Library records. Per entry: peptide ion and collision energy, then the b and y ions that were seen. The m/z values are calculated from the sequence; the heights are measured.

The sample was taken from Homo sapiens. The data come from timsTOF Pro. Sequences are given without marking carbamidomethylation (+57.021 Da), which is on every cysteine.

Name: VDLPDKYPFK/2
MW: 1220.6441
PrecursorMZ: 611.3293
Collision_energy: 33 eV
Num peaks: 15
215.103 11 b2
294.181 43 y2
328.187 20 b3
391.234 83 y3
425.239 100 b4
554.297 50 y4
668.361 55 b6
682.392 20 y5
797.419 31 y6
831.425 26 b7
894.472 80 y7
928.477 27 b8
1007.556 24 y8
1075.546 19 b9
1122.583 18 y9

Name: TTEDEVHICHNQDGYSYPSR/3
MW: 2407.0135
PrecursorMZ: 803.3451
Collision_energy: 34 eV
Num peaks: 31
359.204 100 y3
447.172 27 b4
522.267 58 y4
576.215 53 b5
609.299 48 y5
611.761 70 b10 2+
662.289 50 y11 2+
668.783 57 b11 2+
675.283 70 b6
732.812 55 b12 2+
742.305 22 y12 2+
772.362 12 y6
790.326 72 b13 2+
798.847 25 y13 2+
812.342 62 b7
818.836 67 b14 2+
829.384 79 y7
867.376 63 y14 2+
900.368 11 b15 2+
916.910 25 y15 2+
925.426 53 b8
943.884 42 b16 2+
944.411 28 y8
981.432 33 y16 2+
1025.416 47 b17 2+
1038.945 86 y17 2+
1085.457 25 b9
1103.466 59 y18 2+
1153.990 55 y19 2+
1186.512 11 y10
1596.686 11 y13

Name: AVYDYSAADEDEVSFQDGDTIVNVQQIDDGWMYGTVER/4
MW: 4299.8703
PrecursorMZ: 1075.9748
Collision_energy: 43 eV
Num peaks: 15
281.153 36 y5 2+
304.162 100 y2
334.176 76 b3
403.230 9 y3
428.205 41 y7 2+
449.203 47 b4
561.299 65 y5
612.266 10 b5
699.298 34 b6
724.362 35 y6
855.403 24 y7
898.917 36 y15 2+
1005.473 21 y17 2+
1041.482 10 y8
1393.640 9 y24 2+

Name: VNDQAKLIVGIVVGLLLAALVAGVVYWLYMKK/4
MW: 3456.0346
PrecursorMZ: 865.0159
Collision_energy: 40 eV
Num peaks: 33
285.159 32 y4 2+
406.248 32 y3
457.204 58 b4
516.273 36 y7 2+
519.801 58 b10 2+
528.241 45 b5
569.312 45 y4
576.343 100 b11 2+
625.877 45 b12 2+
656.336 43 b6
675.411 30 b13 2+
682.396 20 y5
703.922 95 b14 2+
769.420 30 b7
785.447 39 y13 2+
820.965 37 y14 2+
856.484 34 y15 2+
868.475 31 y6
882.504 35 b8
913.026 29 y16 2+
981.573 30 b9
1031.538 32 y7
1038.594 9 b10
1054.621 8 y19 2+
1104.155 18 y20 2+
1130.607 25 y8
1151.678 36 b11
1250.747 17 b12
1286.697 41 y10
1288.276 39 y24 2+
1295.291 33 b26 2+
1357.734 29 y11
1640.923 27 y14

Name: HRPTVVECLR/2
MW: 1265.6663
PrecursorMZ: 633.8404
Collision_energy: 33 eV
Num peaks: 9
294.167 98 b2
448.234 44 y3
591.336 40 b5
676.345 42 y5
690.405 19 b6
775.413 69 y6
819.447 79 b7
876.461 21 y7
973.514 100 y8

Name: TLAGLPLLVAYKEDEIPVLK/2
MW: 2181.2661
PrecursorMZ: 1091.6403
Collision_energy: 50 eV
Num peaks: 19
215.139 25 b2
260.197 43 y2
343.198 79 b4
456.282 58 b5
456.318 100 y4
553.334 24 b6
569.402 69 y5
666.419 56 b7
698.445 36 y6
779.503 48 b8
813.472 37 y7
878.571 35 b9
942.514 27 y8
949.608 36 b10
1070.609 21 y9
1233.672 12 y10
1304.710 39 y11
1403.778 11 y12
1516.862 12 y13

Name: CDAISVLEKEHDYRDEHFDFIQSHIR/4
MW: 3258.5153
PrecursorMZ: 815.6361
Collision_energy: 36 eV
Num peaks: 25
276.065 67 b2
347.102 85 b3
377.222 78 y6 2+
460.186 100 b4
512.294 40 y4
547.218 19 b5
581.804 35 y9 2+
640.353 63 y5
646.286 21 b6
714.855 40 y11 2+
753.437 39 y6
850.419 63 y13 2+
900.505 9 y7
916.418 22 b15 2+
931.950 38 y14 2+
989.464 28 y15 2+
1015.532 9 y8
1016.508 81 b9
1057.993 13 y16 2+
1123.003 32 b18 2+
1162.600 18 y9
1180.516 38 b19 2+
1251.083 39 y19 2+
1254.050 31 b20 2+
1299.659 10 y10

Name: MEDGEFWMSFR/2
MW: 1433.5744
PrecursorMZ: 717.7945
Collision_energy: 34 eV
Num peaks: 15
261.090 55 b2
322.187 34 y2
376.117 18 b3
409.219 16 y3
433.139 7 b4
540.260 100 y4
562.181 32 b5
709.250 16 b6
726.339 78 y5
873.408 71 y6
895.329 15 b7
1002.450 27 y7
1059.472 48 y8
1174.499 30 y9
1303.541 31 y10

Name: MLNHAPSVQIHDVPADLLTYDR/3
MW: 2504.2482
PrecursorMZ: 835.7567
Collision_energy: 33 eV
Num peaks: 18
496.234 38 b4
567.271 74 b5
614.816 36 b11 2+
664.324 15 b6
672.330 53 b12 2+
721.864 66 b13 2+
780.425 13 y6
805.909 27 b15 2+
828.423 29 y14 2+
850.424 79 b8
863.422 38 b16 2+
966.489 60 y8
970.000 73 y17 2+
976.507 44 b18 2+
1005.518 100 y18 2+
1063.542 12 y9
1131.069 39 y20 2+
1162.610 12 y10

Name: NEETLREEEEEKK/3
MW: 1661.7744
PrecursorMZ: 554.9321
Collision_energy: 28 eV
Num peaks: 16
244.093 20 b2
275.208 20 y2
373.135 25 b3
404.250 44 y3
436.709 50 b7 2+
533.293 19 y4
538.765 54 y8 2+
595.307 53 y9 2+
645.830 58 y10 2+
662.336 43 y5
710.352 100 y11 2+
774.873 24 y12 2+
791.378 19 y6
920.421 10 y7
1001.453 7 b8
1130.496 24 b9

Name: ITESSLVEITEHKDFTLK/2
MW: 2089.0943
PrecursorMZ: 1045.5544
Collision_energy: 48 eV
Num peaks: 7
215.139 87 b2
623.340 21 y5
859.441 63 b8
888.494 42 y7
972.525 100 b9
1073.573 25 b10
1118.584 48 y9

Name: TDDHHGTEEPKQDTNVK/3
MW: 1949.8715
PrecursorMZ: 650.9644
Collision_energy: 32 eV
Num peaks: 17
352.682 100 y6 2+
447.173 31 b8 2+
461.272 15 y4
465.256 88 y8 2+
469.168 17 b4
511.694 74 b9 2+
560.221 14 b10 2+
606.227 67 b5
624.268 60 b11 2+
673.333 94 y12 2+
704.357 59 y6
741.863 52 y13 2+
810.392 14 y14 2+
893.338 52 b8
902.890 75 b16 2+
1022.381 77 b9
1490.614 46 b13